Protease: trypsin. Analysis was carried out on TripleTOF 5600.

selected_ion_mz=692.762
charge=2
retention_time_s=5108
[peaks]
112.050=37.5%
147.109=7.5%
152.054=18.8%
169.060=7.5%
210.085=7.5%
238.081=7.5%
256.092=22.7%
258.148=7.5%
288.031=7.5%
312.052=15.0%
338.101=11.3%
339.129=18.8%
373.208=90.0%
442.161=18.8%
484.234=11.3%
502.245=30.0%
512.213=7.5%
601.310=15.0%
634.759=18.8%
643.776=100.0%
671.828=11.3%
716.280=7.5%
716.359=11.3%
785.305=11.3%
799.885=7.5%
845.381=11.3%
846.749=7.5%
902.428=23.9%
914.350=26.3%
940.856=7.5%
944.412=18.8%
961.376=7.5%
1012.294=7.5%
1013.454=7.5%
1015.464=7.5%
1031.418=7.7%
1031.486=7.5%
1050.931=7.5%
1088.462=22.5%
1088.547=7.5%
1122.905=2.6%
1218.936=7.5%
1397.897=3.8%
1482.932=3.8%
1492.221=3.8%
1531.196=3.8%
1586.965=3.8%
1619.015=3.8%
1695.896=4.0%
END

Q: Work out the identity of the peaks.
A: [(147.109, "y1"), (373.208, "y3"), (502.245, "y4"), (601.310, "y5"), (716.359, "y6"), (845.381, "y7"), (902.428, "y8"), (1088.462, "y10"), (1012.294, "b9"), (258.148, "y2-H2O"), (484.234, "y4-H2O"), (1013.454, "y9-H2O"), (256.092, "b3-H3PO4"), (442.161, "b5-H3PO4"), (785.305, "b8-H3PO4"), (914.350, "b9-H3PO4"), (643.776, "precursor-H3PO4++")]

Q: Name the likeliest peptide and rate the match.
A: S[+79.9663]EGEGEDVEPEK
Reliability: 99%

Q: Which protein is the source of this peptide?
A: Protein PHOX3 (PHOX3, F4K487), residues 298 to 309; it is shared, with other genes numbering 4.

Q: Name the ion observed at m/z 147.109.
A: m/z: 147.109 | Ion: y1 | Description: the last residue (K), charge 1+

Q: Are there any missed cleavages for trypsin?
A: There are none.

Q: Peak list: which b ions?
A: b9.